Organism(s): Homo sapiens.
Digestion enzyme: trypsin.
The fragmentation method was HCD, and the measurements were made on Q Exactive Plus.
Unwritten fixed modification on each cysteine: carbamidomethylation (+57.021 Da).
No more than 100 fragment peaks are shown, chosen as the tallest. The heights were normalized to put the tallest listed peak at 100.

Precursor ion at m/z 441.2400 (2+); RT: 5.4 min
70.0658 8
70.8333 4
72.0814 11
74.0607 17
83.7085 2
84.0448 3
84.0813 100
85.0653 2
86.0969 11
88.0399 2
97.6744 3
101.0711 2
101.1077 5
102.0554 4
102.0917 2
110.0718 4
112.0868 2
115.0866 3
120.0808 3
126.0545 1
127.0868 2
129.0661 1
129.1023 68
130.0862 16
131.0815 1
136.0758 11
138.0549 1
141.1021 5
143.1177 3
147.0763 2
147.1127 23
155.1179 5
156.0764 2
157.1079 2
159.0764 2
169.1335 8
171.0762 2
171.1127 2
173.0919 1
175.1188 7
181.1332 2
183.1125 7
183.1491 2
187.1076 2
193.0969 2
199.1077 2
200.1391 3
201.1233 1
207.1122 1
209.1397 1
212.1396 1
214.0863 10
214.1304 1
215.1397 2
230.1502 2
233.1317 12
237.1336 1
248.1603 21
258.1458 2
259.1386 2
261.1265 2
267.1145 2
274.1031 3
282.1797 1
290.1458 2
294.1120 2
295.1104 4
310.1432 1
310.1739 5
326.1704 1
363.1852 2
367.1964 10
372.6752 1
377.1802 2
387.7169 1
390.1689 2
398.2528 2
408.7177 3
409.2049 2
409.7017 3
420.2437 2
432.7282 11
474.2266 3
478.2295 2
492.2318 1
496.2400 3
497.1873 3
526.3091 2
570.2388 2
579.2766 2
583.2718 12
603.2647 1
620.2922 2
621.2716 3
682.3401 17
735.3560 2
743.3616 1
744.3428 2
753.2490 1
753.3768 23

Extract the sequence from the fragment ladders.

Neutral mass 880.465 Da (precursor m/z 441.2400, 2+).

y ions: C-terminus first, starting mass water plus a proton (19.018):
y1 147.1127: +128.0949 = K
y2 310.1739: +163.0612 = Y
y3 367.1964: +57.0225 = G
y4 496.2400: +129.0436 = E
y5 583.2718: +87.0318 = S
y6 682.3401: +99.0683 = V
y7 753.3768: +71.0367 = A
Subtracting the last y ion from MH+: 128.10 = K

Match: KAVSEGYK, calculated mass 880.465 Da.

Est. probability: 0.99
Peak identities: 84.0813 [K-17 immonium]; 129.1023 [y1-18]; 753.3768 [y7]; 147.1127 [y1]; 682.3401 [y6]; 130.0862 [y1-17]; 583.2718 [y5]; 72.0814 [V immonium]; 432.7282 [p-17^2]; 136.0758 [Y immonium]; 367.1964 [y3]; 183.1125 [b2-17]; 101.1077 [a1]; 310.1739 [y2]; 102.0554 [E immonium]; 200.1391 [b2]; 274.1031 [internal SEG]; 84.0448 [E-18 immonium]; 496.2400 [y4]; 258.1458 [b5^2]; 478.2295 [y4-18]; 282.1797 [b3-17]